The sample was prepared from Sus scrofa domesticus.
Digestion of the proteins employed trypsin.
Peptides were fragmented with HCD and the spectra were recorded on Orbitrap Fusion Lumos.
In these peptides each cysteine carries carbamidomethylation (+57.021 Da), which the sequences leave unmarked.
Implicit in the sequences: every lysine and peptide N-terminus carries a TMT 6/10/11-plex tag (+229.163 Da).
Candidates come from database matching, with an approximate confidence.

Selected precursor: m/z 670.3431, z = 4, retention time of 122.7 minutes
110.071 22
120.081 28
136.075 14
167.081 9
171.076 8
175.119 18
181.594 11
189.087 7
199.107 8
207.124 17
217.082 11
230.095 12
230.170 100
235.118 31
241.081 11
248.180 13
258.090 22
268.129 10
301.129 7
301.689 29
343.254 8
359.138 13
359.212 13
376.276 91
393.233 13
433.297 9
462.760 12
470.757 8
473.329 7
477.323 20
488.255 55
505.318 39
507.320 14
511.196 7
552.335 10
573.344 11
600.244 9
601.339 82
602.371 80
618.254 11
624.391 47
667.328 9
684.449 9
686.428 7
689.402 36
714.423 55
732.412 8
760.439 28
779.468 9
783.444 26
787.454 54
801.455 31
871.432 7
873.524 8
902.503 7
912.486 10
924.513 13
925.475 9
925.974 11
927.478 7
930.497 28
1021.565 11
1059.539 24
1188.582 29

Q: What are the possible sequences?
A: EELLSEEEPCTSTAIASPEK
Confidence in the match: high, 99%

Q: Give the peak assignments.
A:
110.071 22 ?
120.081 28 ?
136.075 14 ?
167.081 9 ?
171.076 8 internal-TS-H2O
175.119 18 ?
181.594 11 ?
189.087 7 internal-TS
199.107 8 ?
207.124 17 ?
217.082 11 internal-SE
230.095 12 internal-PC-CO
230.170 100 tag ion
235.118 31 ?
241.081 11 ?
248.180 13 ?
258.090 22 internal-PC
268.129 10 ?
301.129 7 ?
301.689 29 y3²⁺
343.254 8 ?
359.138 13 internal-PCT
359.212 13 b1
376.276 91 y1
393.233 13 ?
433.297 9 ?
462.760 12 ?
470.757 8 ?
473.329 7 ?
477.323 20 ?
488.255 55 b2
505.318 39 y2
507.320 14 ?
511.196 7 ?
552.335 10 ?
573.344 11 a3
600.244 9 ?
601.339 82 b3
602.371 80 y3
618.254 11 internal-PCTSTA
624.391 47 ?
667.328 9 ?
684.449 9 ?
686.428 7 a4
689.402 36 y4
714.423 55 b4
732.412 8 ?
760.439 28 y5
779.468 9 ?
783.444 26 b5-H2O
787.454 54 ?
801.455 31 b5
871.432 7 ?
873.524 8 y6
902.503 7 a6
912.486 10 b6-H2O
924.513 13 ?
925.475 9 ?
925.974 11 ?
927.478 7 ?
930.497 28 b6
1021.565 11 ?
1059.539 24 b7
1188.582 29 b8

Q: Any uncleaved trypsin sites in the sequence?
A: No, none.

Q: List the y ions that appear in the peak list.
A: y1, y2, y3, y4, y5 and y6.